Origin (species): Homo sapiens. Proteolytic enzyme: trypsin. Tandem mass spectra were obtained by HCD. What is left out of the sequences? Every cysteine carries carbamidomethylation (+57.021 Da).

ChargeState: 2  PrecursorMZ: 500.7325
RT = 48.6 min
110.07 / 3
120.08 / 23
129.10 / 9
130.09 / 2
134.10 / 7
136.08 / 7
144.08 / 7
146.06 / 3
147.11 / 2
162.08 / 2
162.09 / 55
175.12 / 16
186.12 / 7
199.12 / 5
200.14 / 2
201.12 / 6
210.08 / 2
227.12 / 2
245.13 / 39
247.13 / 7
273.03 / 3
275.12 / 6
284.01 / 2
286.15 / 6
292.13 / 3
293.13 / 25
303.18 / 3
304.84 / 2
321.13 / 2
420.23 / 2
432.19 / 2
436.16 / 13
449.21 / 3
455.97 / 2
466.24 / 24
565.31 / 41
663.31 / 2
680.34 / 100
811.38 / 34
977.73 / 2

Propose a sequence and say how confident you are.
  [Acetyl]-FMDVYQR: confident

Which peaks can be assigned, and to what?
imm. F	120.08
imm. Y	136.08
a_1	162.09
y_1	175.12
y_2-NH3	286.15
internal-YQ	292.13
a_2	293.13
y_2	303.18
b_2	321.13
b_3	436.16
y_3-NH3	449.21
y_3	466.24
y_4	565.31
y_5-NH3	663.31
y_5	680.34
y_6	811.38